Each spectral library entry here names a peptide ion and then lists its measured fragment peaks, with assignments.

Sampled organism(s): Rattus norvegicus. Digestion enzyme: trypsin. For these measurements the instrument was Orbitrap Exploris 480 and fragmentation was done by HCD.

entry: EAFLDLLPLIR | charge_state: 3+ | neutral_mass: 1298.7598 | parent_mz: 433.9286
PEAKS
120.081: 13 <F immonium>
173.091: 2 <a2>
175.119: 11 <y1>
183.076: 2 <b2-H2O>
183.149: 6 <LP-CO internal>
199.180: 2 <LL-CO internal>
201.087: 4 <b2>
201.123: 2 <LD-CO internal>
211.144: 7 <LP internal>
227.175: 1 <LL internal>
229.117: 4 <LD internal>
233.166: 3 <FL-CO internal>
249.674: 32 <y4++>
261.162: 3 <FL internal>
269.149: 2
271.177: 4 <y2-NH3>
288.204: 7 <y2>
314.171: 2
324.229: 1 <LLP internal>
330.145: 4 <b3-H2O>
348.155: 4 <b3>
358.162: 2
376.186: 13 <FLD internal>
401.287: 12 <y3>
415.234: 3
416.220: 3
429.196: 4
443.230: 4 <b4-H2O>
447.222: 3 <AFLD internal>
481.313: 5 <y4-NH3>
498.340: 100 <y4>
530.259: 2
548.273: 2 <a5>
558.255: 10 <b5-H2O>
576.265: 12 <b5>
611.425: 3 <y5>
644.327: 3
661.352: 2 <a6>
689.352: 5 <b6>
839.531: 2 <y7>
Estimated confidence: 0.99

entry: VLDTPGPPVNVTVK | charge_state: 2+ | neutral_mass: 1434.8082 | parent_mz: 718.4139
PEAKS
110.071: 4
136.076: 5
147.113: 8 <y1>
155.081: 5 <PG internal>
175.119: 10
185.165: 33 <a2>
213.160: 24 <b2>
217.082: 17 <DT internal>
271.140: 4
274.187: 47
328.187: 23 <b3>
330.165: 6 <LDT internal>
347.230: 5 <y3>
427.261: 19 <y8++>
429.234: 18 <b4>
504.298: 38 <y10++>
554.821: 11 <y11++>
603.332: 5 <y12-H2O++>
658.388: 4
659.395: 5
661.368: 6
709.402: 6 <precursor-H2O++>
756.463: 7 <y7>
776.357: 7
777.358: 8
853.514: 25 <y8>
887.494: 8
888.496: 12
910.536: 22 <y9>
950.474: 5
1007.590: 100 <y10>
1050.552: 7
1051.561: 12
1108.633: 6 <y11>
1122.596: 5
1160.561: 13
1161.562: 42
1178.617: 4
1179.620: 16
1223.664: 17 <y12>
Estimated confidence: 0.99